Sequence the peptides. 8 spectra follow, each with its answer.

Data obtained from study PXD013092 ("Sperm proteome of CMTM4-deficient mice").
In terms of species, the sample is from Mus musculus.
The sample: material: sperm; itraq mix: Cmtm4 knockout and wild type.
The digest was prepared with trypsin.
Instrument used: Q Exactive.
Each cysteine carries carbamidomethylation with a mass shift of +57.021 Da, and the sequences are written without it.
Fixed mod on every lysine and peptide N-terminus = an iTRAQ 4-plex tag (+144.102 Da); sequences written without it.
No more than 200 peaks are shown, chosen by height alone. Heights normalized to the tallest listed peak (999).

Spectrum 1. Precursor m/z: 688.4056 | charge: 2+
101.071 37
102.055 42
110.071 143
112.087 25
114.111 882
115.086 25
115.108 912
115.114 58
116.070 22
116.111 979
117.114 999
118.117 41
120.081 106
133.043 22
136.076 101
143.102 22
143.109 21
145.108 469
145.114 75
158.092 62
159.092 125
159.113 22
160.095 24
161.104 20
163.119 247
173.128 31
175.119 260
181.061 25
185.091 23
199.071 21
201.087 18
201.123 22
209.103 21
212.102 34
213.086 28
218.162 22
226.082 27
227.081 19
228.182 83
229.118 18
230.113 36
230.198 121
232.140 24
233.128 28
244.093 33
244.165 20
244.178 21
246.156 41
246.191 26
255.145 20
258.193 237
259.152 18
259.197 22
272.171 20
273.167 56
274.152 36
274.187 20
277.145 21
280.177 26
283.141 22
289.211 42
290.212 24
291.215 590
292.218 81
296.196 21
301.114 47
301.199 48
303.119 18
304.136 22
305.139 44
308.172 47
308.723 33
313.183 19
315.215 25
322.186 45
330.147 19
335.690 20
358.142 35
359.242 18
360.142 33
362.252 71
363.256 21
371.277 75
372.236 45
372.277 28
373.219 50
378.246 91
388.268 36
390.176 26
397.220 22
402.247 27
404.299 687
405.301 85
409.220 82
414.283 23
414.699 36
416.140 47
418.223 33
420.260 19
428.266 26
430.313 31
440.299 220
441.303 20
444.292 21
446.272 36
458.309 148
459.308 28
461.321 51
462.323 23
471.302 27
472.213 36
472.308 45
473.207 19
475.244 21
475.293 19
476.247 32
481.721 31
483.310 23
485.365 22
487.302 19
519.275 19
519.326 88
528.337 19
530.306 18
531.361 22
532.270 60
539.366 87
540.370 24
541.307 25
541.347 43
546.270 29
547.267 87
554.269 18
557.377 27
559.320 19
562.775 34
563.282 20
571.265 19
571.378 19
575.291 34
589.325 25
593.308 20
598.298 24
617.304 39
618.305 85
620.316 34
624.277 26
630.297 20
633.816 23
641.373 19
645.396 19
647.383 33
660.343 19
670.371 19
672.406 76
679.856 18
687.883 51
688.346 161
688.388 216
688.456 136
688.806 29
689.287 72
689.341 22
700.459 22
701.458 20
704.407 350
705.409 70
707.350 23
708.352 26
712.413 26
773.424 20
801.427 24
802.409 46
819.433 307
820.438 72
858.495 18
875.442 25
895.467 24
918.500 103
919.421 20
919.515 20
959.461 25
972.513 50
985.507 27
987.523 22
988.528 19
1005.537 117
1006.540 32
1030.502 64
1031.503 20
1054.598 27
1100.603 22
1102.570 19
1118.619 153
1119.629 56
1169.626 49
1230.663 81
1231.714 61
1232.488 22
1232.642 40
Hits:
#1 ILSVN[Deamidated]GQDLK (99%)
Mass error: +0.3 ppm
Cleavages seen: 9 of 9
Ions assigned: {"101.071": "Q immonium", "114.111": "reporter ion", "115.108": "reporter ion", "115.114": "reporter ion", "116.111": "reporter ion", "117.114": "reporter ion", "118.117": "reporter ion+i", "145.108": "tag ion", "173.128": "internal LS-CO", "201.123": "internal LS", "229.118": "internal DL", "230.198": "a1", "244.093": "internal QD", "258.193": "b1", "259.197": "b1+i", "274.187": "y1-NH3", "291.215": "y1", "292.218": "y1+i", "301.114": "internal N[Deamidated]GQ", "371.277": "b2", "372.277": "b2+i", "404.299": "y2", "405.301": "y2+i", "416.140": "internal N[Deamidated]GQD", "430.313": "a3", "440.299": "b3-H2O", "441.303": "b3-H2O+i", "458.309": "b3", "459.308": "b3+i", "519.326": "y3", "539.366": "b4-H2O", "540.370": "b4-H2O+i", "557.377": "b4", "647.383": "y4", "672.406": "b5", "704.407": "y5", "705.409": "y5+i", "801.427": "y6-H2O", "802.409": "y6-NH3", "819.433": "y6", "820.438": "y6+i", "918.500": "y7", "972.513": "b8", "987.523": "y8-H2O", "988.528": "y8-H2O+i", "1005.537": "y8", "1006.540": "y8+i", "1100.603": "y9-H2O", "1118.619": "y9", "1119.629": "y9+i"}

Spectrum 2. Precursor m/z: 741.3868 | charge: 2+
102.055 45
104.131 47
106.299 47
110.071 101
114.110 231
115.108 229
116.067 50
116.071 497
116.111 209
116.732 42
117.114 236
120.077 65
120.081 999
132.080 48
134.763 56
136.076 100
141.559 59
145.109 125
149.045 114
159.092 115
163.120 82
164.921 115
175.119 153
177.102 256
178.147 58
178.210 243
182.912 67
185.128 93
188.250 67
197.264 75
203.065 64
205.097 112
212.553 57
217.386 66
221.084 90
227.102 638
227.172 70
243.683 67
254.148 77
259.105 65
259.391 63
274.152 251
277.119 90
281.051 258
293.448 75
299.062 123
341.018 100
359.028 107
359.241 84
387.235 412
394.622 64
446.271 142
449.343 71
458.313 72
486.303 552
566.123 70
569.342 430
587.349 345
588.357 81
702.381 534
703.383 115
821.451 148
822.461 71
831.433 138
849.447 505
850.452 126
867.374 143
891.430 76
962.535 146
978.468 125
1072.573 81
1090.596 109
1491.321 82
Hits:
#1 EIVTN[Deamidated]FLAGFEP (99%)
Mass error: +1.3 ppm
Cleavages seen: 8 of 11
Organism: Mus musculus
Ions assigned: {"102.055": "E immonium", "114.110": "reporter ion", "115.108": "reporter ion", "116.111": "reporter ion", "117.114": "reporter ion", "120.081": "F immonium", "145.109": "tag ion", "177.102": "internal GF-CO", "185.128": "internal LA", "205.097": "internal GF", "227.102": "y2-H2O", "274.152": "b1", "277.119": "internal FE", "359.241": "a2", "387.235": "b2", "458.313": "a3", "486.303": "b3", "569.342": "b4-H2O", "587.349": "b4", "588.357": "b4+i", "702.381": "b5", "703.383": "b5+i", "821.451": "a6", "822.461": "a6+i", "831.433": "b6-H2O", "849.447": "b6", "850.452": "b6+i", "962.535": "b7", "978.468": "y9-H2O", "1072.573": "b9-H2O", "1090.596": "b9"}

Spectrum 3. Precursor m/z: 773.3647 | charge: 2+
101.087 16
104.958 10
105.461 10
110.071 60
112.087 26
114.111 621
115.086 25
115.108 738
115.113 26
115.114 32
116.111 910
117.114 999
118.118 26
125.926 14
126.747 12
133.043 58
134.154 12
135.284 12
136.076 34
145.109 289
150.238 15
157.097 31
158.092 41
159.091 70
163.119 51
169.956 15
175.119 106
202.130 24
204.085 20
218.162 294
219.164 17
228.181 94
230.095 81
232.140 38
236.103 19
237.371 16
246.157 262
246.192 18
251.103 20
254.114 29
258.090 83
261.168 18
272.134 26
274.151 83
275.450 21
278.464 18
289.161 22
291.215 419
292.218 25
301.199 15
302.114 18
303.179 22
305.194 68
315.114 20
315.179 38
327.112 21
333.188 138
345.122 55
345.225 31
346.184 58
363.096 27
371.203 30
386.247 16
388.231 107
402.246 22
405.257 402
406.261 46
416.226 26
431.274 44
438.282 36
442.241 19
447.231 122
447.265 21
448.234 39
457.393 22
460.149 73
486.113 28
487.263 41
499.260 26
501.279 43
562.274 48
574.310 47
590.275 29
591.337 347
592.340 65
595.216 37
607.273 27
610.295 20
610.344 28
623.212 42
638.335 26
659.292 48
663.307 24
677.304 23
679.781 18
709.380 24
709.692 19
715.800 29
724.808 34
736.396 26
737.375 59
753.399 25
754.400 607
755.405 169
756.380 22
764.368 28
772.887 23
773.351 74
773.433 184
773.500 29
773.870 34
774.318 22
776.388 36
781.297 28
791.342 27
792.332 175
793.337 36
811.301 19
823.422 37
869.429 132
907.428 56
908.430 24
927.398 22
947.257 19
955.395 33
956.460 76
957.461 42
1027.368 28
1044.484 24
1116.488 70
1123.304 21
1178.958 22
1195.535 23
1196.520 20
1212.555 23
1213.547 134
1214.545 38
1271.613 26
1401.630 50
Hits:
#1 TSPCSN[Deamidated]YWNK (99%)
Mass error: -1.6 ppm
Cleavages seen: 9 of 9
Organism: Mus musculus
Ions assigned: {"114.111": "reporter ion", "115.108": "reporter ion", "115.113": "reporter ion", "115.114": "reporter ion", "116.111": "reporter ion", "117.114": "reporter ion", "118.118": "reporter ion+i", "133.043": "C(cam) immonium", "136.076": "Y immonium", "145.109": "tag ion", "159.091": "W immonium", "218.162": "a1", "219.164": "a1+i", "230.095": "internal PC-CO", "246.157": "b1", "258.090": "internal PC", "291.215": "y1", "292.218": "y1+i", "305.194": "a2", "315.179": "b2-H2O", "327.112": "internal SPC-H2O", "333.188": "b2", "345.122": "internal SPC", "363.096": "internal CSN[Deamidated]", "388.231": "y2-NH3", "402.246": "a3", "405.257": "y2", "406.261": "y2+i", "460.149": "internal PCSN[Deamidated]", "562.274": "a4", "574.310": "y3-NH3", "590.275": "b4", "591.337": "y3", "592.340": "y3+i", "607.273": "y8^2", "623.212": "internal PCSN[Deamidated]Y", "659.292": "b5-H2O", "677.304": "b5", "737.375": "y4-NH3", "754.400": "y4", "755.405": "y4+i", "764.368": "precursor-H2O^2", "792.332": "b6", "793.337": "b6+i", "869.429": "y5", "927.398": "a7", "955.395": "b7", "956.460": "y6", "957.461": "y6+i", "1116.488": "y7", "1195.535": "y8-H2O", "1196.520": "y8-NH3", "1213.547": "y8", "1214.545": "y8+i"}

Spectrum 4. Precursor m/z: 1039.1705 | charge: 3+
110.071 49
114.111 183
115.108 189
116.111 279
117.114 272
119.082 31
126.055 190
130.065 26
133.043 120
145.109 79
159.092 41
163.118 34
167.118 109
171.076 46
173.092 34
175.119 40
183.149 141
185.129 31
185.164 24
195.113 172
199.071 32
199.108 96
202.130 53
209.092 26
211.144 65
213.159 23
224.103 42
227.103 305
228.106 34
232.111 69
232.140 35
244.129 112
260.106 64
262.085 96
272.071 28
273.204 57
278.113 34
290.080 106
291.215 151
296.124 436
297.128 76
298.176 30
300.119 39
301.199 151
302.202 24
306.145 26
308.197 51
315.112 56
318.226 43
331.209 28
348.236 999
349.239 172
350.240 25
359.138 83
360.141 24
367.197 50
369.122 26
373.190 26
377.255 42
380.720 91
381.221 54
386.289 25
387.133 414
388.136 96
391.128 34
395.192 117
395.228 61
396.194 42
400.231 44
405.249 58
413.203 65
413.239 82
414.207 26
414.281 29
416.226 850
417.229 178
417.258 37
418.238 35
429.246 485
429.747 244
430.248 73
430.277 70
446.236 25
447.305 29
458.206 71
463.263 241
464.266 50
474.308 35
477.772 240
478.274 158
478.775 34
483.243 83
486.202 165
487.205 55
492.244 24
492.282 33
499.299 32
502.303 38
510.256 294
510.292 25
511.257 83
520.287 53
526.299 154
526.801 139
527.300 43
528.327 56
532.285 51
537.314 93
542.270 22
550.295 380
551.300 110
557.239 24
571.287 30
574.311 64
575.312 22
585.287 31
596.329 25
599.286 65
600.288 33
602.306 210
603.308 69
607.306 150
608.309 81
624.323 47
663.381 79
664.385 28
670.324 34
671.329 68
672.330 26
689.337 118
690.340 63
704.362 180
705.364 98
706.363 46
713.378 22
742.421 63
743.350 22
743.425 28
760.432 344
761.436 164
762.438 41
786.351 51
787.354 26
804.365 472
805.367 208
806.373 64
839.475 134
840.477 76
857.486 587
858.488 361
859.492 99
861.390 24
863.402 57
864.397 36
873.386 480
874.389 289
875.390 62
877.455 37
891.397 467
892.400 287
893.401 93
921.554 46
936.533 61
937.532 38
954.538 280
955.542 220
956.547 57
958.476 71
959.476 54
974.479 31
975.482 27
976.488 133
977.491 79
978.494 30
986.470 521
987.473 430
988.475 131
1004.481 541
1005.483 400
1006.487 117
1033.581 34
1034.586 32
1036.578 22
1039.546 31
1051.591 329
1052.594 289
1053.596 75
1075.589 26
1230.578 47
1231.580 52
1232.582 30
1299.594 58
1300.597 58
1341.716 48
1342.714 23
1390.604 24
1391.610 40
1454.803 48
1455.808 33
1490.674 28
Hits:
#1 GVDWSDSLPECVIATCEPPPPISN[Deamidated]GK at M+1 (90%)
Cleavages seen: 19 of 25
Organism: Mus musculus
Ions assigned: {"114.111": "reporter ion", "115.108": "reporter ion", "116.111": "reporter ion", "117.114": "reporter ion", "133.043": "C(cam) immonium", "145.109": "tag ion", "159.092": "W immonium", "167.118": "internal PP-CO", "173.092": "internal AT", "183.149": "internal LP-CO", "185.129": "internal IA", "185.164": "internal VI-CO", "195.113": "internal PP", "199.108": "internal PE-CO", "202.130": "b1", "209.092": "internal PE-H2O", "211.144": "internal LP", "213.159": "internal VI", "227.103": "internal PE", "228.106": "internal PE+i", "232.111": "internal CV-CO", "260.106": "internal CV", "262.085": "internal TC", "272.071": "internal EC-H2O", "273.204": "a2", "290.080": "internal EC", "291.215": "y1", "298.176": "internal SLP", "301.199": "b2", "302.202": "b2+i", "308.197": "internal PPI", "331.209": "y2-NH3", "348.236": "y2", "349.239": "y2+i", "350.240": "y2+2i", "369.122": "internal PEC-H2O", "373.190": "internal CVI", "380.720": "y6^2", "381.221": "y6^2+i", "387.133": "internal PEC", "388.136": "internal PEC+i", "391.128": "internal TCE", "395.228": "internal PPIS", "405.249": "internal PPPI", "413.203": "internal DSLP", "414.207": "internal DSLP+i", "416.226": "b3", "417.229": "b3+i", "429.246": "y7^2", "429.747": "y7^2+i", "430.248": "y7^2+2i", "446.236": "y3-NH3", "463.263": "y3", "464.266": "y3+i", "477.772": "y8^2", "478.274": "y8^2+i", "478.775": "y8^2+2i", "486.202": "internal PECV", "487.205": "internal PECV+i", "492.282": "internal PPPIS", "502.303": "internal PPPPI", "510.256": "internal PPISN[Deamidated]", "511.257": "internal PPISN[Deamidated]+i", "526.299": "y9^2", "526.801": "y9^2+i", "527.300": "y9^2+2i", "532.285": "y4-H2O", "550.295": "y4", "551.300": "y4+i", "574.311": "a4", "575.312": "a4+i", "599.286": "internal PECVI", "600.288": "internal PECVI+i", "602.306": "b4", "603.308": "b4+i", "607.306": "internal PPPISN[Deamidated]", "608.309": "internal PPPISN[Deamidated]+i", "663.381": "y5", "664.385": "y5+i", "670.324": "internal PECVIA", "671.329": "b5-H2O", "672.330": "b5-H2O+i", "689.337": "b5", "690.340": "b5+i", "742.421": "y6-H2O", "743.425": "y6-H2O+i", "760.432": "y6", "761.436": "y6+i", "762.438": "y6+2i", "786.351": "b6-H2O", "787.354": "b6-H2O+i", "804.365": "b6", "805.367": "b6+i", "806.373": "b6+2i", "839.475": "y7-H2O", "840.477": "y7-H2O+i", "857.486": "y7", "858.488": "y7+i", "859.492": "y7+2i", "863.402": "a7", "873.386": "b7-H2O", "874.389": "b7-H2O+i", "875.390": "b7-H2O+2i", "891.397": "b7", "892.400": "b7+i", "893.401": "b7+2i", "936.533": "y8-H2O", "937.532": "y8-H2O+i", "954.538": "y8", "955.542": "y8+i", "956.547": "y8+2i", "976.488": "a8", "977.491": "a8+i", "978.494": "a8+2i", "986.470": "b8-H2O", "987.473": "b8-H2O+i", "988.475": "b8-H2O+2i", "1004.481": "b8", "1005.483": "b8+i", "1006.487": "b8+2i", "1033.581": "y9-H2O", "1034.586": "y9-H2O+i", "1051.591": "y9", "1052.594": "y9+i", "1053.596": "y9+2i", "1230.578": "b10", "1231.580": "b10+i", "1232.582": "b10+2i", "1390.604": "b11", "1391.610": "b11+i"}

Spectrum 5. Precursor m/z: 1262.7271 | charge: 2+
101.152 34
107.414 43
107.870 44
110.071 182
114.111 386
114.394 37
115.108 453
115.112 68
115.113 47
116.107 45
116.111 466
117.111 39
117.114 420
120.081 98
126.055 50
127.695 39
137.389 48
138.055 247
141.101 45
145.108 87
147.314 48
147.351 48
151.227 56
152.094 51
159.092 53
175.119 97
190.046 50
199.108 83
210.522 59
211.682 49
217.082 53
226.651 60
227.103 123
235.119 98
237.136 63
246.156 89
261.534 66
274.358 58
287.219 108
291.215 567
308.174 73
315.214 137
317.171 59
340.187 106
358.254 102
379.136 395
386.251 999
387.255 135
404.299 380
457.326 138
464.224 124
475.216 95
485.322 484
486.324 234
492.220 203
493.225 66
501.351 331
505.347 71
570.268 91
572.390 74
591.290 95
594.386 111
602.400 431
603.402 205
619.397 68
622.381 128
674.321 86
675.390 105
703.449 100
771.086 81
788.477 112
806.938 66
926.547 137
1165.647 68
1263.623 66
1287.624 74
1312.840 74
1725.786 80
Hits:
#1 GIAVHPELFSIDNGLLTPTLK at M+1 (85%)
Cleavages seen: 9 of 20
Organism: Mus musculus
Ions assigned: {"110.071": "H immonium", "114.111": "reporter ion", "115.108": "reporter ion", "115.112": "reporter ion", "115.113": "reporter ion", "116.107": "reporter ion", "116.111": "reporter ion", "117.111": "reporter ion", "117.114": "reporter ion", "120.081": "F immonium", "145.108": "tag ion", "199.108": "internal TP", "227.103": "internal PE", "235.119": "internal HP", "237.136": "internal VH", "287.219": "a2", "291.215": "y1", "308.174": "internal AVH", "315.214": "b2", "340.187": "internal PEL", "358.254": "a3", "386.251": "b3", "387.255": "b3+i", "404.299": "y2", "457.326": "a4", "485.322": "b4", "486.324": "b4+i", "505.347": "y3", "594.386": "a5", "602.400": "y4", "603.402": "y4+i", "622.381": "b5", "703.449": "y5"}

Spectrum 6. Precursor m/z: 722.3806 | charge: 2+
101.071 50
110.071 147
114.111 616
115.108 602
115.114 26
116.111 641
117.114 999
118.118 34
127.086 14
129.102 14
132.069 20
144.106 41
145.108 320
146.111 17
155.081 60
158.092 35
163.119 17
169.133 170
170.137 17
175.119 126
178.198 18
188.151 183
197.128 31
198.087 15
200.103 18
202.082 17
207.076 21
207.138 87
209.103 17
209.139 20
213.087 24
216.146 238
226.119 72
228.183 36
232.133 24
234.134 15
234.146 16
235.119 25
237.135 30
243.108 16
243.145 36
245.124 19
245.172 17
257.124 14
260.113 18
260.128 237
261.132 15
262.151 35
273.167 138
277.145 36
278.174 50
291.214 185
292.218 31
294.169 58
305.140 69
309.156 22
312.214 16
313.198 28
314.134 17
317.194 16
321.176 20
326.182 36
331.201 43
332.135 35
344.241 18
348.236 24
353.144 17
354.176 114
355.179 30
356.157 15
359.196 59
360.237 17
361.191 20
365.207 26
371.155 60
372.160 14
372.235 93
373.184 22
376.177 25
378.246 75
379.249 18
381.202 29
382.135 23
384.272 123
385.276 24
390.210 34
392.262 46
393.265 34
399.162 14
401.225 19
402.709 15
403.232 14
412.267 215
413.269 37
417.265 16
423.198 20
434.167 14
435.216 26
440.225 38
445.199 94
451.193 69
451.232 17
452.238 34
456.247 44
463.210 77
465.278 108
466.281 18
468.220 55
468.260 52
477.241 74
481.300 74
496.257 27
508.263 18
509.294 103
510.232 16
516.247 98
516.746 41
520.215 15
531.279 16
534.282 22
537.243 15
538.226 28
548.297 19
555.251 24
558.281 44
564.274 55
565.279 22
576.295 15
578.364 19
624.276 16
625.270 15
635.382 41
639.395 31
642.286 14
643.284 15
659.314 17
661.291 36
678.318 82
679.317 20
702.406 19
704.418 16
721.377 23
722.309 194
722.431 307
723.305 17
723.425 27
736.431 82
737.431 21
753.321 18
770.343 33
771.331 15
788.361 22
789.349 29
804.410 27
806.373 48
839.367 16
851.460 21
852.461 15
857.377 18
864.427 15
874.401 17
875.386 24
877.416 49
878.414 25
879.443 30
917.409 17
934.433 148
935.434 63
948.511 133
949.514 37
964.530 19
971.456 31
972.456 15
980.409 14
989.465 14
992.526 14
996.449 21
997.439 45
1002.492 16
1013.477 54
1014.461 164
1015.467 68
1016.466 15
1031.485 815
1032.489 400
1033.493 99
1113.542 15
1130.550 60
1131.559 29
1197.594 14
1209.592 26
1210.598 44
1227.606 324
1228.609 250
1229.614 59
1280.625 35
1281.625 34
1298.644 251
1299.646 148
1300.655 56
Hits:
#1 APVPGAQNSSQSR at M+1 (99%)
Cleavages seen: 12 of 12
Organism: Mus musculus
Ions assigned: {"101.071": "Q immonium", "114.111": "reporter ion", "115.108": "reporter ion", "115.114": "reporter ion", "116.111": "reporter ion", "117.114": "reporter ion", "118.118": "reporter ion+i", "127.086": "internal PG-CO", "145.108": "tag ion", "146.111": "tag ion+i", "155.081": "internal PG", "158.092": "y1-NH3", "169.133": "internal PV-CO", "170.137": "internal PV-CO+i", "175.119": "y1", "188.151": "a1", "197.128": "internal PV", "200.103": "internal AQ", "202.082": "internal NS", "216.146": "b1", "226.119": "internal PGA", "243.108": "internal QN", "245.124": "y2-NH3", "257.124": "internal GAQ", "262.151": "y2", "313.198": "b2", "354.176": "internal PGAQ", "355.179": "internal PGAQ+i", "373.184": "y3-NH3", "384.272": "a3", "385.276": "a3+i", "390.210": "y3", "412.267": "b3", "413.269": "b3+i", "468.220": "internal PGAQN", "477.241": "y4", "516.247": "y10^2", "516.746": "y10^2+i", "555.251": "internal PGAQNS", "564.274": "y5", "565.279": "y5+i", "661.291": "y6-NH3", "678.318": "y6", "679.317": "y6+i", "788.361": "y7-H2O", "789.349": "y7-NH3", "806.373": "y7", "877.416": "y8", "878.414": "y8+i", "917.409": "y9-NH3", "934.433": "y9", "935.434": "y9+i", "1013.477": "y10-H2O", "1014.461": "y10-NH3", "1015.467": "y10-NH3+i", "1016.466": "y10-NH3+2i", "1031.485": "y10", "1032.489": "y10+i", "1033.493": "y10+2i", "1130.550": "y11", "1131.559": "y11+i", "1209.592": "y12-H2O", "1210.598": "y12-H2O+i", "1227.606": "y12", "1228.609": "y12+i", "1229.614": "y12+2i"}

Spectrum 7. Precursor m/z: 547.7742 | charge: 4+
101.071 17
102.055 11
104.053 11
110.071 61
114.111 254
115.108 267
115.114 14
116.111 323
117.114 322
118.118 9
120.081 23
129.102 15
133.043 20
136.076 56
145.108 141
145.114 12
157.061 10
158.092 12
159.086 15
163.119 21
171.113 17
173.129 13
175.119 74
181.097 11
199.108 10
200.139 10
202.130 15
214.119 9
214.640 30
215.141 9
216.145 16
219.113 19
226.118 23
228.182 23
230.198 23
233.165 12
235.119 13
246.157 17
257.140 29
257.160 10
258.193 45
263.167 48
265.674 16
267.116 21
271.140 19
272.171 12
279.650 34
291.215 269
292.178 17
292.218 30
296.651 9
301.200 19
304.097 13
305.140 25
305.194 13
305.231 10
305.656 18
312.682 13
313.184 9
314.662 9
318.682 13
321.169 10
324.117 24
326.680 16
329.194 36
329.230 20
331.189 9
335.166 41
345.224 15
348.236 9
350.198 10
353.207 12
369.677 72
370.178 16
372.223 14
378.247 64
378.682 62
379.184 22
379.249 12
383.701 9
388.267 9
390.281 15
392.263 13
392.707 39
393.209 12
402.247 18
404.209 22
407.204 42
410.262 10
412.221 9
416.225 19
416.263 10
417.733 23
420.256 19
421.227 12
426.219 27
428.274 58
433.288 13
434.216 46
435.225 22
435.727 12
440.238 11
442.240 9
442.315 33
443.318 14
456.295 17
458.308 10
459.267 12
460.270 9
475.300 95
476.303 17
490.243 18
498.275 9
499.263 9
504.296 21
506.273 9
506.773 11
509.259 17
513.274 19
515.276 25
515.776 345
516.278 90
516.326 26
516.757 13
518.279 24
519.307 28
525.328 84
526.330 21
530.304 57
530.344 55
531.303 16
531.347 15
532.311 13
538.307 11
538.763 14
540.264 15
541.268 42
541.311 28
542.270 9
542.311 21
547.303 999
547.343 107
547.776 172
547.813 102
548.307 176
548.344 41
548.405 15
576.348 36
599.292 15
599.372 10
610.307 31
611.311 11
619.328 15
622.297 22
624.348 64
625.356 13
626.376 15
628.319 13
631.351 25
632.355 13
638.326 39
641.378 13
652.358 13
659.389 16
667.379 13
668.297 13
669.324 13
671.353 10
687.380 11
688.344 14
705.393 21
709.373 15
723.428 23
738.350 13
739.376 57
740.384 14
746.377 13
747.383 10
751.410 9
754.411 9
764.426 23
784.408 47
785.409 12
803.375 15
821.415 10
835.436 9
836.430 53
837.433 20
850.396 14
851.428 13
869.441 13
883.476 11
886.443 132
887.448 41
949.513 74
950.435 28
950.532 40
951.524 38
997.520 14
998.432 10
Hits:
#1 CVHQSLYMGDEPTPHK at M+1 (90%)
Cleavages seen: 13 of 15
Organism: Mus musculus
Ions assigned: {"101.071": "Q immonium", "102.055": "E immonium", "104.053": "M immonium", "110.071": "H immonium", "114.111": "reporter ion", "115.108": "reporter ion", "115.114": "reporter ion", "116.111": "reporter ion", "117.114": "reporter ion", "118.118": "reporter ion+i", "133.043": "C(cam) immonium", "136.076": "Y immonium", "145.108": "tag ion", "214.640": "y2^2", "215.141": "y2^2+i", "263.167": "y3^2", "271.140": "b3^2", "291.215": "y1", "292.218": "y1+i", "304.097": "internal MGD", "305.140": "b1", "335.166": "b4^2", "369.677": "b5-H2O^2", "370.178": "b5-H2O^2+i", "378.682": "b5^2", "379.184": "b5^2+i", "404.209": "b2", "410.262": "y2-H2O", "417.733": "y6-H2O^2", "426.219": "b6-H2O^2", "428.274": "y2", "435.225": "b6^2", "435.727": "b6^2+i", "513.274": "a3", "516.757": "b7^2", "525.328": "y3", "526.330": "y3+i", "541.268": "b3", "542.270": "b3+i", "626.376": "y4", "628.319": "y15^3", "668.297": "b10^2", "669.324": "b4", "723.428": "y5", "738.350": "b5-H2O", "835.436": "y6-NH3", "851.428": "b6-H2O", "869.441": "b6"}

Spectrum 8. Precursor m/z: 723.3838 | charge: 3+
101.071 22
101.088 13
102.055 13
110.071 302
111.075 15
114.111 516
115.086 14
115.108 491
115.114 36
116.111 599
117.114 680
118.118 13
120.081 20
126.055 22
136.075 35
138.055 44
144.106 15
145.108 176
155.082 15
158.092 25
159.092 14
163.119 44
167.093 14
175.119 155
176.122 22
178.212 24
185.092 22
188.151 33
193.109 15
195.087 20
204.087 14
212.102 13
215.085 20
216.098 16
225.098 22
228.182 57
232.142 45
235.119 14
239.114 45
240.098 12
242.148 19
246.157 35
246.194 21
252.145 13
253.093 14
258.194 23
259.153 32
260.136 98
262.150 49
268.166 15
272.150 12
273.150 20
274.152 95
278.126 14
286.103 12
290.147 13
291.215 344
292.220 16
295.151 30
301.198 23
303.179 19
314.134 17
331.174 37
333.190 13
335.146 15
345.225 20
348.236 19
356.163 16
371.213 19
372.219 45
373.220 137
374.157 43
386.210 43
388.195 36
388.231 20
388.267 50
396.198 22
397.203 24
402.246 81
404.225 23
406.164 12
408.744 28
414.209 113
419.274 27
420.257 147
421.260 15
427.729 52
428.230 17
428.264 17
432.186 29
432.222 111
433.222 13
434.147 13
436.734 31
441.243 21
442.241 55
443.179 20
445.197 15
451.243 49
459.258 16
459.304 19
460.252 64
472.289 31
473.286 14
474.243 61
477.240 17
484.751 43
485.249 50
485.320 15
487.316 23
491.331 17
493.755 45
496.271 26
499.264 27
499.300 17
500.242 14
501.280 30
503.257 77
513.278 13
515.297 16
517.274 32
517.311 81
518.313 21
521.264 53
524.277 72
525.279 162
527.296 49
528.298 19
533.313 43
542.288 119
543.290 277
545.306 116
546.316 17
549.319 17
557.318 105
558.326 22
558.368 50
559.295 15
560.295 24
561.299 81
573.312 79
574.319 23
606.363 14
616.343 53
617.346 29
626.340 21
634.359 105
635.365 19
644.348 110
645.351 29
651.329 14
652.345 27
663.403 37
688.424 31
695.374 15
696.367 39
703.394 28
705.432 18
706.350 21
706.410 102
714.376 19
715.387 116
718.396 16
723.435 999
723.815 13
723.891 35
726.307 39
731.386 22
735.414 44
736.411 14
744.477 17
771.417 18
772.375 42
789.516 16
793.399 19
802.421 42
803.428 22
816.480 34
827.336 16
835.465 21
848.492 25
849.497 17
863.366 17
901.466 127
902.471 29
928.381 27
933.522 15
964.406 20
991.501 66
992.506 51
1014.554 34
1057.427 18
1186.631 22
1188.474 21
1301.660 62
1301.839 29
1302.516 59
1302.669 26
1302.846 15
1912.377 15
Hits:
#1 STSTLHTNMTTLTTNQK at M+1 (99%)
Cleavages seen: 12 of 16
Ions assigned: {"101.071": "Q immonium", "110.071": "H immonium", "111.075": "H immonium+i", "114.111": "reporter ion", "115.108": "reporter ion", "115.114": "reporter ion", "116.111": "reporter ion", "117.114": "reporter ion", "118.118": "reporter ion+i", "145.108": "tag ion", "232.142": "b1", "291.215": "y1", "292.220": "y1+i", "333.190": "b2", "386.210": "b6^2", "402.246": "y2-NH3", "419.274": "y2", "427.729": "b7-H2O^2", "428.230": "b7-H2O^2+i", "436.734": "b7^2", "484.751": "b8-H2O^2", "485.249": "b8-H2O^2+i", "493.755": "b8^2", "503.257": "b4-H2O", "521.264": "b4", "533.313": "y3", "606.363": "a5", "616.343": "b5-H2O", "617.346": "b5-H2O+i", "634.359": "b5", "635.365": "b5+i", "735.414": "y5", "736.411": "y5+i", "771.417": "b6", "848.492": "y6", "849.497": "y6+i"}